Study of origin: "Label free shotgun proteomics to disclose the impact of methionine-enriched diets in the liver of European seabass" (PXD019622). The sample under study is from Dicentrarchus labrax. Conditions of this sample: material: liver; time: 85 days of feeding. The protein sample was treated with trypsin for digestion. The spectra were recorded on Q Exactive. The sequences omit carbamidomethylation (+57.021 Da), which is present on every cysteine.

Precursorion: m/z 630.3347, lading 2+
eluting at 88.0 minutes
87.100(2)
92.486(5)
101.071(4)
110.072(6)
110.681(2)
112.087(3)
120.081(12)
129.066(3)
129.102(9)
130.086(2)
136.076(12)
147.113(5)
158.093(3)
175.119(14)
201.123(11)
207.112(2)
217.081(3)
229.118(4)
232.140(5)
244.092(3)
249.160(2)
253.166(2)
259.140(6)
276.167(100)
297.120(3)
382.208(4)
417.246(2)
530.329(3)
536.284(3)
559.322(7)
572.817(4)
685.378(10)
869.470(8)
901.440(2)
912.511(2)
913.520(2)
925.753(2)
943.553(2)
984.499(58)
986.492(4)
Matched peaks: y1 at 175.119 | y2 at 276.167 | y9(2+) at 572.817 | b2 at 229.118 | b7 at 869.470 | b8 at 984.499 | y1-17 at 158.093 | y2-17 at 259.140 | y7-17 at 901.440 | a2 at 201.123 | internal DT at 217.081 | imm(R-17) at 112.087
Top candidate: DLIRELEDTR
P(correct): 99%
Runners-up: none close
Molecular formula: C52H90N16O20
Theoretical neutral mass: 1258.6517 Da
Share of listed intensity explained: 63%
Bonds covered: 5 of 9
From protein: Myosin-9 (LOC127357124, A0A8C4IEE6)
Precursor neutral mass: 1258.655 Da